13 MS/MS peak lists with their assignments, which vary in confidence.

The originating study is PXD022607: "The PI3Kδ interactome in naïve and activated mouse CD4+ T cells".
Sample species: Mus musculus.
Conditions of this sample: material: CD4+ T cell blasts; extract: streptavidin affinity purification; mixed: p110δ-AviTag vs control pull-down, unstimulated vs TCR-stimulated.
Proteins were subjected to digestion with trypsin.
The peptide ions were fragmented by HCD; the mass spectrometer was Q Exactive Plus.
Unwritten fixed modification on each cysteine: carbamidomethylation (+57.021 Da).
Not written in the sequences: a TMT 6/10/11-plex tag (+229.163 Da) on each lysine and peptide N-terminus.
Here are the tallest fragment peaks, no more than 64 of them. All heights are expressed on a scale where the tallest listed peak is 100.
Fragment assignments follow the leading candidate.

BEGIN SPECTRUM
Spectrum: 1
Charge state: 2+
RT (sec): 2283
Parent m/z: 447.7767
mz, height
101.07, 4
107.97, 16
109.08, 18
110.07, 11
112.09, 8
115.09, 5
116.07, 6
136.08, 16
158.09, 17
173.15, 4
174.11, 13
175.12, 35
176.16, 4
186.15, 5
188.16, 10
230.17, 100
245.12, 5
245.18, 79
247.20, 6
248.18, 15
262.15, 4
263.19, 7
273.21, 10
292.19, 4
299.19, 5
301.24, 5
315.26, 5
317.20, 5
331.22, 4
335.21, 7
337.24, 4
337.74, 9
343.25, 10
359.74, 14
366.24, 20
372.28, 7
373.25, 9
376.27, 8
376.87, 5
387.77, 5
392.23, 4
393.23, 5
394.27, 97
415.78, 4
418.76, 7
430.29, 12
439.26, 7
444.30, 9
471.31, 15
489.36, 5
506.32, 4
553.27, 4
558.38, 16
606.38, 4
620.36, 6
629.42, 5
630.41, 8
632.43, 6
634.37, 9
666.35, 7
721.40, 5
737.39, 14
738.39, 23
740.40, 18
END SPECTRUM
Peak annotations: no assignments
Proposed peptide: no peptide assigned
Precursor neutral mass: 893.539 Da

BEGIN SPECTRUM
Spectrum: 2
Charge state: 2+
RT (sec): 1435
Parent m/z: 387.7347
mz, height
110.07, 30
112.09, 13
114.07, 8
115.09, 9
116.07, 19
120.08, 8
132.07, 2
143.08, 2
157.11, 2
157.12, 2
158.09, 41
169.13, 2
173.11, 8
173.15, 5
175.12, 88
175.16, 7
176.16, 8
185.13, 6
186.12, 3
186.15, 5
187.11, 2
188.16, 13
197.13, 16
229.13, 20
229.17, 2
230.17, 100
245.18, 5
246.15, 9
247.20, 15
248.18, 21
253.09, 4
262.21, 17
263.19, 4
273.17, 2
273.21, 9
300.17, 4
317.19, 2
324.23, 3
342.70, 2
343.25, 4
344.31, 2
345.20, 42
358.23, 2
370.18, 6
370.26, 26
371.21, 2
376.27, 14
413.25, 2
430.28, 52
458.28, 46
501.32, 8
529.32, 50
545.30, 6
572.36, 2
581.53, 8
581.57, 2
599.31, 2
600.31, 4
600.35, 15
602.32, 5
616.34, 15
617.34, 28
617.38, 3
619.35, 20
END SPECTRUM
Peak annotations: no assignments
Proposed peptide: not identified
Precursor neutral mass: 773.455 Da

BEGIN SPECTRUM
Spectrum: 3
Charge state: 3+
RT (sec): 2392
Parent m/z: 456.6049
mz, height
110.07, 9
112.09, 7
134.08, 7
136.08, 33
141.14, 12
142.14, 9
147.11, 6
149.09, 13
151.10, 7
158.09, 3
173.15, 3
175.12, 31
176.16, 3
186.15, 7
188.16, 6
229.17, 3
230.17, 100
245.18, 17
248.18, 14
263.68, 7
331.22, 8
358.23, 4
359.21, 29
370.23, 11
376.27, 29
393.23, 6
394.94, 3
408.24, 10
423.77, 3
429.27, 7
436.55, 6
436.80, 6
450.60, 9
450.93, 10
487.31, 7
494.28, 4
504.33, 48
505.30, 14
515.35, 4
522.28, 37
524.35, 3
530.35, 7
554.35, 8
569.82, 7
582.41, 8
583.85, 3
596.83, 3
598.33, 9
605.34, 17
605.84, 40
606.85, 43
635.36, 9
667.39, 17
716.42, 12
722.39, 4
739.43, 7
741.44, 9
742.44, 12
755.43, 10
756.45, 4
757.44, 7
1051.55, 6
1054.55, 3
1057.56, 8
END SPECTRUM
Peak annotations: [(175.12, "y1"), (423.77, "y5(2+)"), (505.30, "y6(2+)"), (359.21, "b1"), (522.28, "b2"), (635.36, "b3"), (722.39, "b4"), (158.09, "y1-17"), (515.35, "y2-17"), (716.42, "y4-17"), (358.23, "y4-18(2+)"), (331.22, "a1"), (494.28, "a2"), (450.60, "p-18(3+)"), (450.93, "p-17(3+)"), (112.09, "immonium R-17"), (136.08, "immonium Y"), (230.17, "tag ion")]
Proposed peptide: EYISNKR, 75%
Precursor neutral mass: 1366.793 Da

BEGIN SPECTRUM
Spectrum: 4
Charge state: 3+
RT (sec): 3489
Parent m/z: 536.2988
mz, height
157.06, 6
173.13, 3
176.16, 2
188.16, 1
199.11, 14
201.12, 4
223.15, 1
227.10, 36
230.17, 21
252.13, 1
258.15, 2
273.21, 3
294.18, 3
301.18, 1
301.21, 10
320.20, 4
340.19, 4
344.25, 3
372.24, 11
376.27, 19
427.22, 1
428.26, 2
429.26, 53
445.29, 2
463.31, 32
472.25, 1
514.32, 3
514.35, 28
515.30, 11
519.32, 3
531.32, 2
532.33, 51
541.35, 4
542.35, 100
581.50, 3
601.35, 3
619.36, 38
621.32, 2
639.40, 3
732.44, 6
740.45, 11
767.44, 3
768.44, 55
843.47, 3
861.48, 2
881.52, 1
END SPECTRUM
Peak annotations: no assignments
Proposed peptide: no peptide assigned
Precursor neutral mass: 1605.875 Da

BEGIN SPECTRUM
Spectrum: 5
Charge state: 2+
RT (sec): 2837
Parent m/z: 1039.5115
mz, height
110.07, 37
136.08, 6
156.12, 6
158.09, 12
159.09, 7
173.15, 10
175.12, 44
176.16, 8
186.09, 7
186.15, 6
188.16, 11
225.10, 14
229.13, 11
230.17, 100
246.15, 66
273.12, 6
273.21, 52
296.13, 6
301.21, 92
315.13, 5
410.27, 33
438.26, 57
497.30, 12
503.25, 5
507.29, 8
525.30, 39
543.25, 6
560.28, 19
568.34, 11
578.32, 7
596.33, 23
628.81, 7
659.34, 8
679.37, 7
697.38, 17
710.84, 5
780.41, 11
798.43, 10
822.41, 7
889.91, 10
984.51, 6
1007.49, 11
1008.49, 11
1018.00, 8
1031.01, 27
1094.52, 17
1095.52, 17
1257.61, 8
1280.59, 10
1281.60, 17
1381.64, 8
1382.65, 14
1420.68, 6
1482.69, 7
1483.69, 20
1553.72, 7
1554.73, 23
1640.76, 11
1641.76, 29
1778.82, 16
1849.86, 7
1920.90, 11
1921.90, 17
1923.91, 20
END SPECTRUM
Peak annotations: no assignments
Proposed peptide: no confident match
Precursor neutral mass: 2077.008 Da

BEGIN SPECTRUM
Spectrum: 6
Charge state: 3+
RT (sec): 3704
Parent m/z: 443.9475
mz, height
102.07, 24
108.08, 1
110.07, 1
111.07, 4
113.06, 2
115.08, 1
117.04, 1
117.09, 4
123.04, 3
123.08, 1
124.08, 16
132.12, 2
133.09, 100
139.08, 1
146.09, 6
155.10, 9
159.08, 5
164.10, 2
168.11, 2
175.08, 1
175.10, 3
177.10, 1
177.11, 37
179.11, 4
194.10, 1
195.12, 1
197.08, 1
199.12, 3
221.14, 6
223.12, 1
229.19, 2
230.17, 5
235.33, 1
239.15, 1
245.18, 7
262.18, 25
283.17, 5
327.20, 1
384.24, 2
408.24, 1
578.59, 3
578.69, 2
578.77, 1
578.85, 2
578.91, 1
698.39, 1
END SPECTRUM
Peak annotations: no assignments
Proposed peptide: no reliable match
Precursor neutral mass: 1328.821 Da

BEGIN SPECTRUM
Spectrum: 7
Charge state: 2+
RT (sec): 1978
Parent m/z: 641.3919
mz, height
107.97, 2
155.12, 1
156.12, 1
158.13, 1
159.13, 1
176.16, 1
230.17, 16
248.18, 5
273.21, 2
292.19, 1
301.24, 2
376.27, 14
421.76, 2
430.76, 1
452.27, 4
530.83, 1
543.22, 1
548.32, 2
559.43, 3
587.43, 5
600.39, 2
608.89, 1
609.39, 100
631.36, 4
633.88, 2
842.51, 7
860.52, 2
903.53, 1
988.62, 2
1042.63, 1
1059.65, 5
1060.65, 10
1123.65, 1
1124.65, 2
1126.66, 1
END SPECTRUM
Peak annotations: no assignments
Proposed peptide: unidentified
Precursor neutral mass: 1280.769 Da

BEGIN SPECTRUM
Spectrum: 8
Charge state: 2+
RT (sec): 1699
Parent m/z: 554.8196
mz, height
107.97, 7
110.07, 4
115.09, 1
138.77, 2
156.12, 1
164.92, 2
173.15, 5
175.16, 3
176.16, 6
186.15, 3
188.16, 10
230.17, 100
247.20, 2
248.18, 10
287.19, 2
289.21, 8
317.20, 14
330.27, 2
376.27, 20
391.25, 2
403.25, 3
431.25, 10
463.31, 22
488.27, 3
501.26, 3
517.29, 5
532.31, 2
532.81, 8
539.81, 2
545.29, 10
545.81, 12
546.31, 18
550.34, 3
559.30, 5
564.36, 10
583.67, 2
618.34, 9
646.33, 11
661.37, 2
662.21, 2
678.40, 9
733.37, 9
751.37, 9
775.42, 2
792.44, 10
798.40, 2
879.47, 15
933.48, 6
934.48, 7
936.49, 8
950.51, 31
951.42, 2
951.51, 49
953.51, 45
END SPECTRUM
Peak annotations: [(376.27, "y1"), (463.31, "y2"), (550.34, "y3"), (287.19, "b1"), (488.27, "b3"), (559.30, "b4"), (646.33, "b5"), (733.37, "b6"), (618.34, "a5"), (545.81, "p-18(2+)"), (546.31, "p-17(2+)"), (230.17, "tag ion")]
Proposed peptide: GSNASSK, 45%
Precursor neutral mass: 1107.625 Da

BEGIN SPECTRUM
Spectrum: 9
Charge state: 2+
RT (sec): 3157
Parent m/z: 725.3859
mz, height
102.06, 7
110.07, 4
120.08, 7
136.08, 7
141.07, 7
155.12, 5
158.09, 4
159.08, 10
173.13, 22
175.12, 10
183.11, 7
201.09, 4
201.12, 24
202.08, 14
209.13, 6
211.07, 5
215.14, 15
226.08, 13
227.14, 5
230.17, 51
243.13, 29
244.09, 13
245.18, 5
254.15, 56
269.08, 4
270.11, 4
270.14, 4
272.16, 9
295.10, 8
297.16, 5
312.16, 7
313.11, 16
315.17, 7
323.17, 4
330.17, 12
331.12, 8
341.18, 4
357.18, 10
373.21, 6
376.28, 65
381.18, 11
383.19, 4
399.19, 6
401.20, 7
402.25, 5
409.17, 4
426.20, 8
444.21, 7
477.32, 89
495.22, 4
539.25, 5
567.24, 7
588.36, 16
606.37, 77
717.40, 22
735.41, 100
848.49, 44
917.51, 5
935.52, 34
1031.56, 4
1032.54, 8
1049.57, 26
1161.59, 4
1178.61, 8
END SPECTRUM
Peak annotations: no assignments
Proposed peptide: no confident match
Precursor neutral mass: 1448.757 Da

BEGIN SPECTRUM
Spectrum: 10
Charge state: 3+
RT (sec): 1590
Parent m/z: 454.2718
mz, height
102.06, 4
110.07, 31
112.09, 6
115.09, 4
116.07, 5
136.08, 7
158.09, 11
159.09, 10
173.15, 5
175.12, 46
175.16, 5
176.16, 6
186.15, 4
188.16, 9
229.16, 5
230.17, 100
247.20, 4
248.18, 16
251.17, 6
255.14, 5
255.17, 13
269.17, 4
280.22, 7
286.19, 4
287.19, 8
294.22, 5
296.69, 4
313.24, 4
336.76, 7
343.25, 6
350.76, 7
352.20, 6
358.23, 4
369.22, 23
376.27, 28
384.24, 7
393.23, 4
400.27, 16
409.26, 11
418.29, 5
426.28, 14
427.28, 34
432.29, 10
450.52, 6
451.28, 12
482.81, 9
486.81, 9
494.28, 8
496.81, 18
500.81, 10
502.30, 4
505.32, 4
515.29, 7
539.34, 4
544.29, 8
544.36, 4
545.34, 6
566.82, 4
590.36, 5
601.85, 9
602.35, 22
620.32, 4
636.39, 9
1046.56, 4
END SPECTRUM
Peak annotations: [(175.12, "y1"), (409.26, "y4(2+)"), (502.30, "y6(2+)"), (358.23, "b1"), (544.29, "b3"), (451.28, "b4(2+)"), (500.81, "b5(2+)"), (158.09, "y1-17"), (112.09, "immonium R-17"), (159.09, "immonium W"), (230.17, "tag ion")]
Proposed peptide: QADKVWR, 70%
Precursor neutral mass: 1359.794 Da

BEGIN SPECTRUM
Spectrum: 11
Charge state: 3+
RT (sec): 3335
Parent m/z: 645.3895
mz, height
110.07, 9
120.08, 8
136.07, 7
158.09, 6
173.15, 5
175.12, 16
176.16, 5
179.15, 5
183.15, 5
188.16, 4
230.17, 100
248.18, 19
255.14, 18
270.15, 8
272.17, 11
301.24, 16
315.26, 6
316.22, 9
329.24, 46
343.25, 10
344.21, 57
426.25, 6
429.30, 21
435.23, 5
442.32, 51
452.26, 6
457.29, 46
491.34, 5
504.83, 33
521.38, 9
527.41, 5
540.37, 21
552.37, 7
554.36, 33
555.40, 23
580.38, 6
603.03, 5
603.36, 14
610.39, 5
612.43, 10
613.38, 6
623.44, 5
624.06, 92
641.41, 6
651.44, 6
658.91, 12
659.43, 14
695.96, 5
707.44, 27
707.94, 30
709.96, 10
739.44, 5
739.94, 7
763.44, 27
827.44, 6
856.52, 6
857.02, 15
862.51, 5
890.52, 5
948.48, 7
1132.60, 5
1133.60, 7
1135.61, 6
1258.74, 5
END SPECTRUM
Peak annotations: [(175.12, "y1"), (272.17, "y2"), (827.44, "y7"), (739.44, "y11(2+)"), (344.21, "b1"), (457.29, "b2"), (504.83, "b5(2+)"), (554.36, "b6(2+)"), (659.43, "b8(2+)"), (709.96, "b9(2+)"), (158.09, "y1-17"), (255.14, "y2-17"), (452.26, "y4-64"), (763.44, "y7-64"), (862.51, "y8-64"), (707.44, "y11-64(2+)"), (316.22, "a1"), (429.30, "a2"), (624.06, "p-64(3+)"), (552.37, "int(PPK)"), (651.44, "int(PPKV)"), (230.17, "tag ion"), (707.94, "y11-64(2+) M+1"), (739.94, "y11(2+) M+1")]
Proposed peptide: NLPPKVPITPM[Oxidation]PR, 90%
Share of listed intensity explained: 60%; Backbone bonds with an ion: 8 of 12; Taxon: Mus musculus; Precursor neutral mass: 1933.147 Da

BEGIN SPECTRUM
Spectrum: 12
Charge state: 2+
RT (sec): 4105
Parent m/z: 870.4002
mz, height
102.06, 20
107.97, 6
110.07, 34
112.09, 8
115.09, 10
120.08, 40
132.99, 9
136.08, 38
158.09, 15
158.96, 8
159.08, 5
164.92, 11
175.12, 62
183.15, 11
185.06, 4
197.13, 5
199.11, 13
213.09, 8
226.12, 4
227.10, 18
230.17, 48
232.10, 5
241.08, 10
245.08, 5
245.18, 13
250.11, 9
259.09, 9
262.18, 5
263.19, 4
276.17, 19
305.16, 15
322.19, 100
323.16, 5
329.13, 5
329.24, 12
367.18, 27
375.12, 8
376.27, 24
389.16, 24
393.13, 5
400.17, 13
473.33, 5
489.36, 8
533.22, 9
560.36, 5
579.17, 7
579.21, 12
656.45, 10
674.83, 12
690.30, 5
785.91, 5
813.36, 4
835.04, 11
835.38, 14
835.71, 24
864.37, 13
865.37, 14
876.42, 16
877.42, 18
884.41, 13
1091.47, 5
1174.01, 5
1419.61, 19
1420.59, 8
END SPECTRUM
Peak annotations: no assignments
Proposed peptide: unassigned
Precursor neutral mass: 1738.786 Da

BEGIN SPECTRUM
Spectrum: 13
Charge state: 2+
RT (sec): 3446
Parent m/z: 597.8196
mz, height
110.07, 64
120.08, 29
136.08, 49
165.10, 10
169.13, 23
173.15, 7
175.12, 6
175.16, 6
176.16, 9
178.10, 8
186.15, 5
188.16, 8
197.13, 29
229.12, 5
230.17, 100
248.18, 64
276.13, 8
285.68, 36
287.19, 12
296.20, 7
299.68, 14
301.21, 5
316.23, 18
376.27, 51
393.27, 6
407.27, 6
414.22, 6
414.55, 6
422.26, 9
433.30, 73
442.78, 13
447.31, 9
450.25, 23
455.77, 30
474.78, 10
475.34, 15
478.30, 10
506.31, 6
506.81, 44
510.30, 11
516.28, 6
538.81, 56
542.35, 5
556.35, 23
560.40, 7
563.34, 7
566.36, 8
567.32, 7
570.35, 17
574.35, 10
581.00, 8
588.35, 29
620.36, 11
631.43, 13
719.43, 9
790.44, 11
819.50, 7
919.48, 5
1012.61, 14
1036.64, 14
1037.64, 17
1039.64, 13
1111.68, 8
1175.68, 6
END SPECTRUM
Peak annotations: no assignments
Proposed peptide: no confident match
Precursor neutral mass: 1193.625 Da